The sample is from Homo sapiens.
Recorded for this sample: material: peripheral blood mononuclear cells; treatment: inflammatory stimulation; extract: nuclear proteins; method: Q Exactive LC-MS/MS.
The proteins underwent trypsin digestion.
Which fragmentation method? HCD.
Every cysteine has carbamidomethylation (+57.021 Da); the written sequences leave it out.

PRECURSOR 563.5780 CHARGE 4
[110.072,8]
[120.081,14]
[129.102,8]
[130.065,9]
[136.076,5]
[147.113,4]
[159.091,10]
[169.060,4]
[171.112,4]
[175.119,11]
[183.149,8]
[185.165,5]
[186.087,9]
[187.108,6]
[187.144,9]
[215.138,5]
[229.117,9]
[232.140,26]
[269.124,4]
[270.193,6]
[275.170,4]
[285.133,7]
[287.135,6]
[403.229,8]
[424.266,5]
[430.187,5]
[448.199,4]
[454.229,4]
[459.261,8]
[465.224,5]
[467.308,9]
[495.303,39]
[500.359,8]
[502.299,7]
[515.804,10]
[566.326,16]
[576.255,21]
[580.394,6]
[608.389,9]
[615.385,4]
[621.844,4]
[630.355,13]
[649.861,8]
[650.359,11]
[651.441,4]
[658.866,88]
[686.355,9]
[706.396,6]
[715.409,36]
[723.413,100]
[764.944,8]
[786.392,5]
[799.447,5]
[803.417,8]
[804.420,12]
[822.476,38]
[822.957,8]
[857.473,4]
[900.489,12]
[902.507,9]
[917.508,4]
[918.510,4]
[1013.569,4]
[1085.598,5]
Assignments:
175.119 y1
232.140 y2
917.508 y8
459.261 y8(2+)
515.804 y9(2+)
566.326 y10(2+)
630.355 y11(2+)
658.866 y12(2+)
715.409 y13(2+)
764.944 y14(2+)
270.193 b2
424.266 b4
495.303 b5
608.389 b6
723.413 b7
822.476 b8
686.355 y6-17
799.447 y7-17
900.489 y8-17
1013.569 y9-17
621.844 y11-17(2+)
649.861 y12-18(2+)
650.359 y12-17(2+)
403.229 b8-17(2+)
467.308 a5
580.394 a6
171.112 internal IG
186.087 internal GQ
187.144 internal TI-28
215.138 internal TI
229.117 internal ID
269.124 internal GQT-18
287.135 internal GQT
454.229 internal PGAID
918.510 y8 13C
Proposed sequence: RLPGAIDVIGQTITISRVEGR
Confidence: 0.99
PTMs: none
Molecular formula: C97H171N31O30
Monoisotopic mass: 2250.2808 Da
Precursor mass error: +0.9 ppm
Precursor neutral mass: 2250.283 Da